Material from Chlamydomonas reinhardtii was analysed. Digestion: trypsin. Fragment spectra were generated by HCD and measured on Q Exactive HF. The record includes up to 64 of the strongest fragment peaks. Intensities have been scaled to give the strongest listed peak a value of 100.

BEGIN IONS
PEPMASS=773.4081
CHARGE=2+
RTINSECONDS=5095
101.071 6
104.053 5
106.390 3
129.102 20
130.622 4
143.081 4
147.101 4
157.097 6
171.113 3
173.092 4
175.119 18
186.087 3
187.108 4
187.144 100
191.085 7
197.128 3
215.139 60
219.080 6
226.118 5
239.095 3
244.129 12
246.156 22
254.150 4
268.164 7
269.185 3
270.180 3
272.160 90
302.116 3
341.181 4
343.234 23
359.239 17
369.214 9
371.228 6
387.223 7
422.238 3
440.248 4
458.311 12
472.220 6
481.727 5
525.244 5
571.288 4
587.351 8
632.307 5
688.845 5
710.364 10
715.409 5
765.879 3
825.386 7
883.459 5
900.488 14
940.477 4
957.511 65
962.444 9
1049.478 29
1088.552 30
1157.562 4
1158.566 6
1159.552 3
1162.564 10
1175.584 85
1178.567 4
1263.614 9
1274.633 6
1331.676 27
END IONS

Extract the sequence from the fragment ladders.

The precursor ion (m/z 773.4081, charge 2+) has a neutral mass of 1544.802 Da.

y-ion series, C-terminus onward, starting at 19.018 (water plus a proton):
y1 175.119: +156.101 = R
y2 246.156: +71.037 = A
y3 359.239: +113.083 = L/I
y4 458.311: +99.072 = V
y5 587.351: +129.040 = E
y6 715.409: +128.058 = Q
y8 900.488: +185.079 = a gap that fits A + N, or G + Q (order open)
y9 957.511: +57.023 = G
y10 1088.552: +131.041 = M
y11 1175.584: +87.032 = S
y ion 1331.676: +156.092 = a gap that fits R, or G + V (order open)
From the last y ion up to MH+: 214.13 = a gap that fits L/I + T (order open)

b ladder from the N-terminus, baseline proton = 1.007:
b2 215.139: +214.132 = a gap that fits L/I + T (order open)
b3 272.160: +57.021 = G
b4 371.228: +99.068 = V

Combined: [214.132]GVSMG[185.079]QEVLAR. These steps give only the mass of each gap. Mass does not tell L from I, so L stands for either.

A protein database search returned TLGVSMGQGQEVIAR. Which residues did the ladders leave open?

214.132 = TL (calculated 214.132)
185.079 = QG (calculated 185.080)
The whole peptide comes to 1544.798 Da, against 1544.802 measured.

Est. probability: 99%
Interpreted peaks: a2 (187.144), b3 (272.160), y11 (1175.584), y9 (957.511), b2 (215.139), y10 (1088.552), y13 (1331.676), a4 (343.234), y2 (246.156), internal-GV-CO (129.102), y1 (175.119), y3 (359.239), y8 (900.488), y4 (458.311), internal-GVS (244.129), y5 (587.351), internal-SM-CO (191.085), y11-NH3 (1158.566), immonium Q (101.071), internal-SM (219.080), internal-GV (157.097), b4 (371.228), immonium M (104.053), internal-GVS-H2O (226.118), y6 (715.409), y8-NH3 (883.459), b3-H2O (254.150), b6-H2O (571.288), internal-VS (187.108), y9-NH3 (940.477), b5-H2O (440.248), internal-GQ (186.087), internal-LG (171.113), internal-LGV (270.180), b2-H2O (197.128)